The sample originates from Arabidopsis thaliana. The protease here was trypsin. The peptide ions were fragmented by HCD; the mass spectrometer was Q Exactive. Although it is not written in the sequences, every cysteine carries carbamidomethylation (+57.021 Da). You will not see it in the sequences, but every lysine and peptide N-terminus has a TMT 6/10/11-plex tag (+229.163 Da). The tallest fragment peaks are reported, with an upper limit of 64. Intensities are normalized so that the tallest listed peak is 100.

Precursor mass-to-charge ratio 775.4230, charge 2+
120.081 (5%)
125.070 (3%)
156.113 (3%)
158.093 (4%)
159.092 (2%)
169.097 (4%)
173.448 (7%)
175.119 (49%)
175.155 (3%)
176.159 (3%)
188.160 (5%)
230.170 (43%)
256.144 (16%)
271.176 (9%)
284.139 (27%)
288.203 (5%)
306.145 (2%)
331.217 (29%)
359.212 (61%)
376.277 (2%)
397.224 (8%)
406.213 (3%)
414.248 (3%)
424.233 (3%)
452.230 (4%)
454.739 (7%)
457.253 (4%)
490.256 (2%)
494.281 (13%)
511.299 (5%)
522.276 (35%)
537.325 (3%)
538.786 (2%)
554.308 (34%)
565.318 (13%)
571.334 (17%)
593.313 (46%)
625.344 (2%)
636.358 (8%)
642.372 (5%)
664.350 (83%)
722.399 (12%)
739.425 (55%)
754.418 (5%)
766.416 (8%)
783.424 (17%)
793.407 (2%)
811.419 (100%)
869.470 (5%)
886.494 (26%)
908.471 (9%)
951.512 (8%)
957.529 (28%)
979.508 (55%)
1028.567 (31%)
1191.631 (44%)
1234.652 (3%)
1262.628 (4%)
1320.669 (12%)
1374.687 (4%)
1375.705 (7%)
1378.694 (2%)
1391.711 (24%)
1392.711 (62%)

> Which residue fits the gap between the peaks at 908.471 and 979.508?
The difference is 71.037, which corresponds to alanine (A), residue mass 71.037.

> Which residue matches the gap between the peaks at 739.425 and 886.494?
Measured gap 147.069 versus residue mass 147.068: a match to phenylalanine (F).

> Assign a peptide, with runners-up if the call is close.
EYAAFPAPWLR 99%

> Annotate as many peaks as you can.
imm F at 120.08, y1-NH3 at 158.09, imm W at 159.09, internal PA at 169.10, y1 at 175.12, intact tag at 230.17, internal PW-CO at 256.14, y2-NH3 at 271.18, internal PW at 284.14, y2 at 288.20, internal YAA at 306.15, a1 at 331.22, b1 at 359.21, internal PWL at 397.22, internal PAPW at 452.23, y3-NH3 at 457.25, a2 at 494.28, b2 at 522.28, y4-NH3 at 554.31, a3 at 565.32, y4 at 571.33, b3 at 593.31, y5-NH3 at 625.34, a4 at 636.36, y5 at 642.37, b4 at 664.35, y6-NH3 at 722.40, y6 at 739.43, precursor-H2O++ at 766.42, a5 at 783.42, b5-H2O at 793.41, b5 at 811.42, y7-NH3 at 869.47, y7 at 886.49, b6 at 908.47, a7 at 951.51, y8 at 957.53, b7 at 979.51, y9 at 1028.57, y10 at 1191.63

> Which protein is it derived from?
Glycine dehydrogenase (decarboxylating) 1, mitochondrial (GLDP1, Q94B78), residues 990 to 1000 (other genes whose proteins hold it: 7).

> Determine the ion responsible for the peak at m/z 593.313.
m/z 593.313 is b3: the first 3 residues (EYA), charge 1+.

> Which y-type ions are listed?
y1, y2, y4, y5, y6, y7, y8, y9 and y10.

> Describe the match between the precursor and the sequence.
Calculated m/z: 775.4219; error: +1.5 ppm.